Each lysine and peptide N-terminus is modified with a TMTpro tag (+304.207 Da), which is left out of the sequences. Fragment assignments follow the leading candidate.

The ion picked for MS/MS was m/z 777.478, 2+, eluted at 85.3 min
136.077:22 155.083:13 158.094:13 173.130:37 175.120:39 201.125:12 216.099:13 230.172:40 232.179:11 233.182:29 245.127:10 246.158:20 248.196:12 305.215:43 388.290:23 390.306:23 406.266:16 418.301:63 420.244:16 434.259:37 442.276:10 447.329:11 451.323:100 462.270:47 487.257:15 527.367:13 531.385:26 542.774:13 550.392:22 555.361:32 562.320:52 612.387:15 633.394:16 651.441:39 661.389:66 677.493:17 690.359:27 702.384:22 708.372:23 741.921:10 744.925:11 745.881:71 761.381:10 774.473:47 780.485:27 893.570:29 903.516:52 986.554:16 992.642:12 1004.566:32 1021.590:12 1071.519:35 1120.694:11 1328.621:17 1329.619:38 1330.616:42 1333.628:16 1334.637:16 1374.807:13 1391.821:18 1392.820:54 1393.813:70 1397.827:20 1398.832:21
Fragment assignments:
| m/z | ion |
|---|---|
| 451.32 | y1 |
| 661.39 | b3 |
| 903.52 | b5 |
| 562.32 | b2 |
| 774.47 | b4 |
| 305.22 | whole tag |
| 651.44 | y3 |
| 434.26 | b1 |
| 1004.57 | b6 |
| 893.57 | y5 |
| 780.49 | y4 |
| 550.39 | y2 |
| 633.39 | a3 |
| 406.27 | a1 |
| 986.55 | b6-H2O |
| 992.64 | y6 |
| 1120.69 | y7 |
Assignment: EQVLETVK 0.99
Formula: C57[13C]14H122N12[15N]4O21
Explained intensity: 35%
Order taken from the database: none

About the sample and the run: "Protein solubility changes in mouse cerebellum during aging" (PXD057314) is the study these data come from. Origin (species): Mus musculus. Conditions of this sample: run type: fraction series; material: cerebellum; fraction: 64. Digest: trypsin. These are HCD spectra acquired on Orbitrap Exploris 480.